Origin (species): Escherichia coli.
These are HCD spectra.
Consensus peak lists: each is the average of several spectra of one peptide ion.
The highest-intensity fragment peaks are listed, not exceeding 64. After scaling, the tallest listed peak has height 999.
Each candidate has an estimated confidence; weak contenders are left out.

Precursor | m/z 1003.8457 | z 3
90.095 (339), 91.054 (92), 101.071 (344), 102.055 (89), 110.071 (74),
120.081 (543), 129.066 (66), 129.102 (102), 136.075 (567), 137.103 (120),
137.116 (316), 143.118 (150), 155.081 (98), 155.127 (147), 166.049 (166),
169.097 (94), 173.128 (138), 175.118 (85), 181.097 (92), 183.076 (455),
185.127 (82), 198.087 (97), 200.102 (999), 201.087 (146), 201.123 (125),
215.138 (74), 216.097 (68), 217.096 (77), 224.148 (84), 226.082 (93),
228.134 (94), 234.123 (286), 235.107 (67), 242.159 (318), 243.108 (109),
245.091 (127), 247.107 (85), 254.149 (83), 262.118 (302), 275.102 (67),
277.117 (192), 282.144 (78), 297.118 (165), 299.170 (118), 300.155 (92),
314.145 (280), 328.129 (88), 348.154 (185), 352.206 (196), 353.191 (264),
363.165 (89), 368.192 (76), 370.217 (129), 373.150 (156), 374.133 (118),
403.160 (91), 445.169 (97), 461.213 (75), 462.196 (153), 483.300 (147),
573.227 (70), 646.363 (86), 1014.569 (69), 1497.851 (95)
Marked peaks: 155.13 y1; 242.16 y2; 370.22 y3; 483.30 y4; 646.36 y5; 1014.57 y9; 1497.85 y13; 200.10 b2; 314.15 b3; 461.21 b4; 137.12 y1-H2O; 224.15 y2-H2O; 352.21 y3-H2O; 353.19 y3-NH3; 183.08 b2-NH3; 297.12 b3-NH3; 573.23 b5-NH3; 173.13 internal SL-CO; 185.13 internal LA; 198.09 internal QS-H2O; 201.09 internal EA; 201.12 internal SL; 216.10 internal QS; 234.12 internal NF-CO; 235.11 internal AY; 243.11 internal QN; 262.12 internal NF; 277.12 internal FE; 282.14 internal EAV-H2O; 299.17 internal VAQ; 300.16 internal EAV; 348.15 internal FEA; 363.17 internal AQY; 462.20 internal NFEA; 101.07 Imm-Q; 102.06 Imm-E; 120.08 Imm-F; 136.08 Imm-Y
Ranking:
  AQNFEAVAQYQFDFGLR[Label:13C(6)15N(4)]PSLAYLQSK[Label:13C(6)15N(2)] (very likely, 90%)
Modified residues: a heavy SILAC label on R17 and a heavy SILAC label on K26 | Molecular formula: C126[13C]12H203N29[15N]6O40 | Explained intensity: 73% | Cleavages seen: 10 of 25 | Residues the ladder does not order: A1-Q2, E5-D13, F14-R17, P18-A21